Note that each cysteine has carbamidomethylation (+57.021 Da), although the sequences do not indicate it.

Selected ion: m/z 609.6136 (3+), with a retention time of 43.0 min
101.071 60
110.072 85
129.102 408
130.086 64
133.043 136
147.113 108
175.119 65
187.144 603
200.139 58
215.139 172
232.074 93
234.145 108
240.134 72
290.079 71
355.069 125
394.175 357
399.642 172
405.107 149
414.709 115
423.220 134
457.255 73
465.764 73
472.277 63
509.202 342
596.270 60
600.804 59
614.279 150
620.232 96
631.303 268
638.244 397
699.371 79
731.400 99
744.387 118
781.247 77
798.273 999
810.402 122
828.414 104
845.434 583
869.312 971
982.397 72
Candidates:
  TIKETTGNIACEDCSK (prob. 99%)
Chemical formula: C72H123N21O30S2 | Share of listed intensity explained: 82% | Species: Mus musculus | Precursor neutral mass: 1825.819 Da | Residues the ladder does not order: T1-I2, K3-E4, T5-G7
Identified fragments:
  129.102 y1-H2O
  130.086 y1-NH3
  133.043 C(cam) immonium
  147.113 y1
  187.144 a2
  215.139 b2
  232.074 int AC
  234.145 y2
  290.079 int CE
  394.175 y3
  399.642 y6²⁺
  405.107 int CED
  414.709 b8-NH3²⁺
  423.220 b8²⁺
  472.277 b4
  509.202 y4
  620.232 y5-H2O
  638.244 y5
  731.400 b7
  781.247 y6-NH3
  798.273 y6
  828.414 b8-NH3
  845.434 b8
  869.312 y7
  982.397 y8

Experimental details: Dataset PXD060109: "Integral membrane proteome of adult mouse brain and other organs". The analysed material came from Mus musculus. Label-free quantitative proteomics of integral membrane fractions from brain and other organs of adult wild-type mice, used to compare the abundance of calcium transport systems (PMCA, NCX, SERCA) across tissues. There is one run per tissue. Recorded for this sample: genotype: wild type; material: forebrain; extract: integral membrane fraction (carbonate-extracted); time: adult. Peptides were produced with trypsin as the protease.